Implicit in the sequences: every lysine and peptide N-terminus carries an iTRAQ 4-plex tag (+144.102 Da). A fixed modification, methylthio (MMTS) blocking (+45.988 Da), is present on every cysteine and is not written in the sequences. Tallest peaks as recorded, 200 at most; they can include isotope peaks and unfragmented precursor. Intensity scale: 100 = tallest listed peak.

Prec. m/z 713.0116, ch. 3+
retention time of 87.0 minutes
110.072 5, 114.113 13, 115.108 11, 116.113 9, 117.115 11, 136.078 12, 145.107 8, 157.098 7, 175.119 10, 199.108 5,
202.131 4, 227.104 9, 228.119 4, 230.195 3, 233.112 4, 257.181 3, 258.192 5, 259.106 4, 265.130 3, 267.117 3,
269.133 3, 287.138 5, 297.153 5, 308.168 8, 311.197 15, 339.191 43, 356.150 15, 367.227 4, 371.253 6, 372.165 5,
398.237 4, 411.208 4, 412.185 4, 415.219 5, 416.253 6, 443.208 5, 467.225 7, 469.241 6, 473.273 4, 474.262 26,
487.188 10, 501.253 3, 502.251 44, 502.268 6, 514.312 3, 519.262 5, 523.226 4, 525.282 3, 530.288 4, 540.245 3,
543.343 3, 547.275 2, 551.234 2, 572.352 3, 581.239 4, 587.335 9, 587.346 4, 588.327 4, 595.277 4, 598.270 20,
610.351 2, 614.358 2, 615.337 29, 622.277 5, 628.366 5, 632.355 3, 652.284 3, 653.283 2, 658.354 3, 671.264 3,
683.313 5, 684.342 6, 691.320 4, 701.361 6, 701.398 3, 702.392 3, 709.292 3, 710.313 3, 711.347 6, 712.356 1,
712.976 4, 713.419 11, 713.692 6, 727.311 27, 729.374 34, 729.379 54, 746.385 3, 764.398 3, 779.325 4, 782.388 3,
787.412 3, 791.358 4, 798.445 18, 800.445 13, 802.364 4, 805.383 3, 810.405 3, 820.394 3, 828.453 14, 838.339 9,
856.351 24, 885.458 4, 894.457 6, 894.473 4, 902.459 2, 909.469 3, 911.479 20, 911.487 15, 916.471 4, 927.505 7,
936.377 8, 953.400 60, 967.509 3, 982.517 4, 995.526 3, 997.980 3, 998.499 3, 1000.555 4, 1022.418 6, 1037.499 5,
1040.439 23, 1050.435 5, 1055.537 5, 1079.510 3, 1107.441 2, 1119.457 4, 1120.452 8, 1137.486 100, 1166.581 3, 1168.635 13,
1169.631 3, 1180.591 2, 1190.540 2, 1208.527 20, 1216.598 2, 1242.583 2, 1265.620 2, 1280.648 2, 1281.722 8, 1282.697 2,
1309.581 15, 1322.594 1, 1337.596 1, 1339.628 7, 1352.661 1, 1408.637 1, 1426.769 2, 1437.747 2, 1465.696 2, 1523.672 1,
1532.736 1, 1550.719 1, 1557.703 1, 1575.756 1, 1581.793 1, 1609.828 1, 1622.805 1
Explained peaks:
m/z 175.119: y1
m/z 467.225: y3
m/z 598.270: y4
m/z 727.311: y5
m/z 856.351: y6
m/z 953.400: y7
m/z 1040.439: y8
m/z 1137.486: y9
m/z 1208.527: y10
m/z 1309.581: y11
m/z 1408.637: y12
m/z 202.131: b1
m/z 339.191: b2
m/z 502.251: b3
m/z 615.337: b4
m/z 308.168: b4++
m/z 729.379: b5
m/z 828.453: b6
m/z 287.138: y2-NH3
m/z 581.239: y4-NH3
m/z 709.292: y5-H2O
m/z 838.339: y6-H2O
m/z 936.377: y7-NH3
m/z 1022.418: y8-H2O
m/z 1119.457: y9-H2O
m/z 1120.452: y9-NH3
m/z 911.487: b7-H2O
m/z 982.517: b8-H2O
m/z 311.197: a2
m/z 474.262: a3
m/z 587.346: a4
m/z 199.108: internal PE-CO
m/z 227.104: internal PE
m/z 487.188: internal PEEM
m/z 110.072: imm(H)
m/z 136.078: imm(Y)
m/z 114.113: reporter
m/z 115.108: reporter
m/z 116.113: reporter
m/z 117.115: reporter
Rank 1: GHYLNVTAPSPEEMYER
Confidence: high
Calculated monoisotopic mass: 2136.0068 Da | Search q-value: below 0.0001 | Measured neutral mass: 2136.013 Da | Residues the ladder does not order: Y15-E16
Another precursor seems to contribute: ILQEPENALVR (2+), giving y5 572.352, y6 701.398, y7 798.445, y10 1168.635

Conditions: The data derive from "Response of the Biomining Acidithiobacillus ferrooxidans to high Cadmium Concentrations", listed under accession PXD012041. organism=Acidithiobacillus ferrooxidans ATCC 53993. Experimental condition: strain: ATCC 53993; material: cells; itraq mix: control (114), adapted to 100 mM CdSO4 (115), 60 min shock in 75 mM CdSO4 (116). Proteins were subjected to digestion with trypsin. Run on TripleTOF 5600.